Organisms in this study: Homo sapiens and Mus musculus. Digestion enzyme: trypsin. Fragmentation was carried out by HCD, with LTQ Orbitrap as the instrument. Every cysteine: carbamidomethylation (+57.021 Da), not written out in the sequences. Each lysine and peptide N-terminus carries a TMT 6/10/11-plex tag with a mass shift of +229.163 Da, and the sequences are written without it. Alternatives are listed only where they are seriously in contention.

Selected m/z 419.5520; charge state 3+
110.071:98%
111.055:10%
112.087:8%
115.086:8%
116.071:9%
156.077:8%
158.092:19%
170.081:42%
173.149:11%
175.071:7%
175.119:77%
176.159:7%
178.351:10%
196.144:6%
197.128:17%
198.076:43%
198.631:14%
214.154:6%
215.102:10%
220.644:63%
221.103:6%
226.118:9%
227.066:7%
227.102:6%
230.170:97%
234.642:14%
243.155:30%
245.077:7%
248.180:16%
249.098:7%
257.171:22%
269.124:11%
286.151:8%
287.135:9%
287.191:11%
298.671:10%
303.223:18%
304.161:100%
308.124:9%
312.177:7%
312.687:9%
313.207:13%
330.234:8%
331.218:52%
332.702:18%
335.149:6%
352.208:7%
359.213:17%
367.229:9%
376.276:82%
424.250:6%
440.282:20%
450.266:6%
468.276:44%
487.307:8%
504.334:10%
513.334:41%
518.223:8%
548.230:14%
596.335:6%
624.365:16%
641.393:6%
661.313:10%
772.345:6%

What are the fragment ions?
175.119: y1, 304.161: y2, 548.230: y4, 661.313: y5, 331.218: b1, 468.276: b2, 234.642: b2 2+, 596.335: b3, 298.671: b3 2+, 158.092: y1-NH3, 286.151: y2-H2O, 287.135: y2-NH3, 772.345: y6-NH3, 450.266: b2-H2O, 303.223: a1, 440.282: a2, 110.071: H immonium, 112.087: R-NH3 immonium, 230.170: tag ion

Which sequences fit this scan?
THQIEDER (secure, 98%)

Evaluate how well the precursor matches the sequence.
Theoretical m/z = 419.5526, thus error = -1.4 ppm.

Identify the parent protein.
2-phosphoxylose phosphatase 1 (PXYLP1, Q8TE99, Homo sapiens), residues 326 to 333; it is shared, with other genes numbering 1.

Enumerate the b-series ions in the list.
b1, b2 and b3.

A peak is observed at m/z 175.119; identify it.
Identity of m/z 175.119: y1 - the last residue (R), charge 1+.